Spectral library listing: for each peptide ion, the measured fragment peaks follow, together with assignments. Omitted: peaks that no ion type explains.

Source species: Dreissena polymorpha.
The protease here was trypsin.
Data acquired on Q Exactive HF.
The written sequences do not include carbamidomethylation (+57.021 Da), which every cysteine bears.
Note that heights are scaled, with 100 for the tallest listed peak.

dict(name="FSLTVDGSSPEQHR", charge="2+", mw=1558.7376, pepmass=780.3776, mzs=[1012.44,897.42,1111.51,666.33,1212.56,235.11,330.18,431.23,175.12,753.36,120.08,173.13,207.11,840.40,284.16,215.14,449.24,440.23,217.10,312.18,201.12,302.17,995.43,187.14,316.15,994.43,530.30,197.13,348.19,879.40,1325.64,506.72,663.33,649.31,606.79,110.07,736.34,183.11,429.24], intensities=[100,73,43,34,30,28,24,23,20,19,18,16,16,15,11,11,11,10,9,9,8,8,8,6,6,5,3,3,3,3,2,2,2,2,2,2,2,2,2], assignment=["y9","y8","y10","y5","y11","b2","b3-H2O","b4-H2O","y1","y6","Imm-F","int SL-CO","a2","y7","int SLT-H2O","int LT","b4","y3","b2-H2O","y2","int SL","int SLT","y9-NH3","int LT-CO","int TVD","y9-H2O","b5-H2O","int LT-H2O","b3","y8-H2O","y12","y9^2","b6","y5-NH3","y11^2","Imm-H","y6-NH3","int SL-H2O","int LTVD"])
Match confidence: secure, 99%

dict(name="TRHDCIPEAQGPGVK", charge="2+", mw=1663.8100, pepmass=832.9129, mzs=[783.35,457.28,510.24,882.47,400.26,755.36,1208.55,1009.45,1080.50,1265.57,129.10,670.27,155.08,241.13], intensities=[100,91,86,68,60,59,55,52,25,24,21,18,16,16], assignment=["b6","y5","b4","y9","y4","a6","b10","b8","b9","b11","y1-H2O","b5","int GP","b2-NH3"])
Match confidence: secure, 99%

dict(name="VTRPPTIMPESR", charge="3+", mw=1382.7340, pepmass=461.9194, mzs=[488.25,175.12,262.15,104.05,737.47,652.38,765.46,244.63,634.37,619.29,357.22,391.19,158.09,642.84,227.10,245.13,112.09,199.11,173.13,317.69,592.31], intensities=[100,56,50,38,33,32,28,26,25,19,17,14,11,10,9,9,5,4,4,4,4], assignment=["y4","y1","y2","Imm-M","a7","b6","b7","y4^2","b6-H2O","y5","b3","y3","y1-NH3","y11^2","int PE","y2-NH3","Imm-R-NH3","int PT","a2","b6-H2O^2","y10^2"])
Match confidence: secure, 99%

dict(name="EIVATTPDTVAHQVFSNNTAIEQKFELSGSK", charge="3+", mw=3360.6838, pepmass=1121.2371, mzs=[243.13,1374.19,342.20,324.19,1152.59,767.39,1023.55,1265.67,1899.96,1336.71,491.28,378.20,1365.68,1475.23,1510.75,620.32,895.49,413.24,1752.88,496.28,1999.02,597.33,1132.58,950.48,1551.81,1268.15,254.15,1168.10,1437.75,621.30,1466.72,1006.52,484.24,1665.84,1416.20,1560.28,272.16,314.13,2110.05,291.17], intensities=[100,67,49,44,42,40,26,26,25,25,25,24,24,22,21,21,20,20,19,17,17,16,16,16,15,13,13,13,13,13,11,10,10,10,9,8,8,8,8,8], assignment=["b2","y25^2","b3","b3-H2O","y10","y7","y9","y11","y17","y12","y5","y4","y25-NH3^2","y27^2","y28^2","y6","y8","b4","y16","b5-H2O","y18","b6-H2O","y20^2","y17^2","y14","y23^2","int VAT-H2O","y21^2","y13","int PDTVAH","y27-NH3^2","y9-NH3","int PDTVA","y15","y26-NH3^2","y29^2","int VAT","int TPD","y19-NH3","y3"])
Match confidence: secure, 99%

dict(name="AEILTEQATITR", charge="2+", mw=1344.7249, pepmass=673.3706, mzs=[919.48,201.09,1032.57,818.44,314.17,689.40,173.09,561.34,199.18,490.30,1145.66,175.12,276.17,215.14,286.18,227.18,389.25,1014.55,102.06,902.46,197.13,259.14,901.48,359.16,800.43,507.78,310.21,187.14,399.26,243.13,231.10,427.25,203.10,671.38,528.30,213.09,328.22,564.32], intensities=[100,98,59,43,41,33,31,22,15,14,14,12,12,10,9,8,8,7,7,5,5,4,4,4,4,3,3,3,3,3,2,2,2,2,2,1,1,1], assignment=["y8","b2","y9","y7","b3","y6","a2","y5","int IL-CO","y4","y10","y1","y2","int LT","a3","int IL","y3","y9-H2O","Imm-E","y8-NH3","int LT-H2O","y2-NH3","y8-H2O","int TEQ","y7-H2O","y9-H2O^2","int ILT-H2O","int LT-CO","a4","int EI","int TE","b4","int TE-CO","y6-H2O","b5","int TE-H2O","int ILT","y10-H2O^2"])
Match confidence: secure, 99%

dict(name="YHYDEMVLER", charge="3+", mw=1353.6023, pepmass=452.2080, mzs=[417.25,175.12,301.13,110.07,516.31,104.05,708.26,304.16,136.08,464.19,579.22,273.13,158.09,102.06,287.13,545.20,243.14,839.30,400.22,215.14,680.27,408.14], intensities=[100,88,69,61,48,35,32,30,28,20,17,14,12,10,10,8,6,6,6,6,5,4], assignment=["y3","y1","b2","Imm-H","y4","Imm-M","b5","y2","Imm-Y","b3","b4","a2","y1-NH3","Imm-E","y2-NH3","int HYDE","int LE","b6","y3-NH3","int LE-CO","a5","int YDE"])
Match confidence: secure, 99%